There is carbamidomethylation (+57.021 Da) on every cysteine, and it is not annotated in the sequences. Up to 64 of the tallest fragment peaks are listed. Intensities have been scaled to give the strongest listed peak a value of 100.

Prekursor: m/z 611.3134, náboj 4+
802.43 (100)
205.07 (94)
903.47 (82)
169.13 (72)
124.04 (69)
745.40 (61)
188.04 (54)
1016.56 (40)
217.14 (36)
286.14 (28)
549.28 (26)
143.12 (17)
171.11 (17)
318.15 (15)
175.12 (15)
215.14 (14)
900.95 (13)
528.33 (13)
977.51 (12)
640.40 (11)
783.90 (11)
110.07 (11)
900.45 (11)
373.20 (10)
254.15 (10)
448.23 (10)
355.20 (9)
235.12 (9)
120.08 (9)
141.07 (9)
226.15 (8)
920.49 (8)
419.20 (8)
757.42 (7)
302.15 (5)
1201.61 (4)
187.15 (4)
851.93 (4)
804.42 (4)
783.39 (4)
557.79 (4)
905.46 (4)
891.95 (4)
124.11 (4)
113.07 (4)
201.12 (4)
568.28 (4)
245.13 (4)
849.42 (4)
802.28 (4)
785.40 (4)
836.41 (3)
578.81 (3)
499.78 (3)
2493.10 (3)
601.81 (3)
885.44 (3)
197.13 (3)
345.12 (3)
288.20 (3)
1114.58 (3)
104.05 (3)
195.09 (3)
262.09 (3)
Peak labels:
| m/z | ion |
|---|---|
| 528.33 | y4 |
| 757.42 | y6 |
| 920.49 | y7 |
| 977.51 | y8 |
| 1114.58 | y9 |
| 557.79 | y9^2 |
| 1201.61 | y10 |
| 783.39 | y14^2 |
| 851.93 | y15^2 |
| 568.28 | y15^3 |
| 900.45 | y16^2 |
| 245.13 | b2 |
| 302.15 | b3 |
| 903.47 | y7-17 |
| 549.28 | y9-17^2 |
| 891.95 | y16-17^2 |
| 217.14 | a2 |
| 286.14 | internal GLD |
| 104.05 | imm. M |
| 110.07 | imm. H |
| 900.95 | y16^2 13C |
Candidates, best first:
#1 LMGLDLPHGGHLSHGYQTPQRK | secure, 99%
PTMs: none | Elemental formula: C107H168N34O30S | Monoisotopic mass: 2441.2386 Da | Matched intensity: 28% | Cleavages seen: 11 of 21 | Protein: Serine hydroxymethyltransferase, cytosolic (for, P34898) | Position in protein: 130-151 | Measured neutral mass: 2441.224 Da | Residues the ladder does not order: L1-M2, L4-L6, G9-L12, Q17-T18, P19-K22

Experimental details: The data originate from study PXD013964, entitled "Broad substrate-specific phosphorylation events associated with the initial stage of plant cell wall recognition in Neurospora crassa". The sample was taken from Neurospora crassa. Sample details: strain: FGSC 2489; genotype: wild type; medium: Vogel's salts, pre-grown on 2% sucrose; treatment: cellobiose; dose: 0.5%; time: 2 minute. Enzymatic digestion was performed using trypsin. Run on Q Exactive.